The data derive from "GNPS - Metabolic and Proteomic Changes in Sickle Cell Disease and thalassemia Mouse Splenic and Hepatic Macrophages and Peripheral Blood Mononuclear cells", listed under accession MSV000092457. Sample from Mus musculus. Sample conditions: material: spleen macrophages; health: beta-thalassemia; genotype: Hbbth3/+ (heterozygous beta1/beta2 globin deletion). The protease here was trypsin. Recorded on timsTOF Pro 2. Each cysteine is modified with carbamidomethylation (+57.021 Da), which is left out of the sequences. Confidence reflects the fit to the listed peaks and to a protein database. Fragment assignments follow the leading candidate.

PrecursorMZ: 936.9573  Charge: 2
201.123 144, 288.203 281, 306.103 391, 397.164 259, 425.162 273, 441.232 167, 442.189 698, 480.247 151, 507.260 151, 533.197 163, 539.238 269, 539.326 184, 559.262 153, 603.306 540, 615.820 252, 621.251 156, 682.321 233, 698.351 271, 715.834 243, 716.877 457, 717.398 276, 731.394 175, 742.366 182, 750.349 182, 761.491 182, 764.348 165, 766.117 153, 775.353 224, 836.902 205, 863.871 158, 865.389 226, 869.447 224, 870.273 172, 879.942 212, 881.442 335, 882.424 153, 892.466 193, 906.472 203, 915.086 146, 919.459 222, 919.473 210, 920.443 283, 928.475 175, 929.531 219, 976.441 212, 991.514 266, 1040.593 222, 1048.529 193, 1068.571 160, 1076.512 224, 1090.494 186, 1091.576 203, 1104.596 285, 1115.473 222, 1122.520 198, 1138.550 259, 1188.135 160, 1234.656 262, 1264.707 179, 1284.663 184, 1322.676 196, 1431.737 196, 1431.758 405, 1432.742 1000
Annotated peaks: 288.203 = y2+ +LR | 603.306 = y5+ +EAD | 991.514 = y8+ +QFI | 1104.596 = y9+ +L | 1431.758 = y12+ +PTE | 879.942 = y15++ +PET | 442.189 = b4+ | 539.238 = b5+ +P | 882.424 = b8+ +TEL | 425.162 = b4-NH3+ | 865.389 = b8-NH3+ | 441.232 = internal-PTEL
Sequences that fit:
  NPETPTELQFIEADLR (very likely)
PTMs: none
Chemical formula: C82H129N21O29
Calculated monoisotopic mass: 1871.9265 Da
Share of listed intensity explained: 24%
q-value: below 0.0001
Protein's organism: Mus musculus
Precursor neutral mass: 1871.900 Da
Order not fixed by the main ion series: P2-T4, T6-E7, Q9-I11, E12-D14, L15-R16